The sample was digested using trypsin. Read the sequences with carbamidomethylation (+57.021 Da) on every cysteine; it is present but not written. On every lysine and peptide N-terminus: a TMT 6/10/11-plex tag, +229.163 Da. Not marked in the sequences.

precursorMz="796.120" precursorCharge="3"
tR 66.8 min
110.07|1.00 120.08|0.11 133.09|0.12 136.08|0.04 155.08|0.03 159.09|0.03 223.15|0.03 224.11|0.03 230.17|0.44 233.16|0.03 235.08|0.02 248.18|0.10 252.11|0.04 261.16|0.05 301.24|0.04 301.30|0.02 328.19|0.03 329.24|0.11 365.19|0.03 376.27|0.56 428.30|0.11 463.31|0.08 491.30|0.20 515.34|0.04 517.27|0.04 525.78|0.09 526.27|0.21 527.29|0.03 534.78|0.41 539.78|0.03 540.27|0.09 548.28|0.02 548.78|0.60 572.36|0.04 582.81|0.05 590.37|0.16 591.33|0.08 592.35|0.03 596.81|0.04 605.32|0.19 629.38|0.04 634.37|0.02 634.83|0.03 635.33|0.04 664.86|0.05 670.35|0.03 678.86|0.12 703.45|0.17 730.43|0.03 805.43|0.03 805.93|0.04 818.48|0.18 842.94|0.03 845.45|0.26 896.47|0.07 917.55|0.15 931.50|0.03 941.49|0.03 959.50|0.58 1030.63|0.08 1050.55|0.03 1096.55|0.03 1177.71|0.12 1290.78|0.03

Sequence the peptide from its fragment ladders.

From precursor m/z 796.120 and charge 3+, the neutral mass comes to 2385.338 Da.

Starting from water plus a proton (19.018), the y series reads from the C-terminus:
y1 376.27: +357.25 = K(+229.16)
y2 491.30: +115.03 = D
y3 590.37: +99.07 = V
y4 703.45: +113.08 = L/I
y5 818.48: +115.03 = D
y6 917.55: +99.07 = V
y7 1030.63: +113.08 = L/I
y8 1177.71: +147.08 = F
y9 1290.78: +113.07 = L/I
The whole peptide (MH+) lies 1095.57 above the last y ion, matching residues left unassigned

Here is the b series, read from the N-terminus and starting from a proton (1.007):
b1 329.24: +328.23 = V with the terminal +229.16
b2 428.30: +99.06 = V
b3 515.34: +87.04 = S
b4 572.36: +57.02 = G
b5 629.38: +57.02 = G
b6 730.43: +101.05 = T
b7 845.45: +115.02 = D
b8 959.50: +114.05 = N
b9 1096.55: +137.05 = H

The matching peptide is VVSGGTDNHLFLVDLVDK; 2385.331 Da is its calculated mass. Caveat: nothing in these steps tells L from I.

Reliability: very high, 99%
Assigned peaks: immonium H (110.07), b9++ (548.78), b8 (959.50), y1 (376.27), cleaved tag (230.17), b7 (845.45), y2 (491.30), b10++ (605.32), y5 (818.48), y4 (703.45), y3 (590.37), y6 (917.55), y8 (1177.71), b11++ (678.86), immonium F (120.08), b1 (329.24), b2 (428.30), b9-NH3++ (540.27), y7 (1030.63), internal LF (261.16), a1 (301.24), b5 (629.38), b4 (572.36), b3 (515.34), b10-NH3++ (596.81), internal NH (252.11), internal NH-CO (224.11), a8 (931.50), b9-H2O++ (539.78), b6 (730.43), internal LVD (328.19), internal NHL (365.19), internal LF-CO (233.16), b9 (1096.55), y9 (1290.78), b8-H2O (941.49)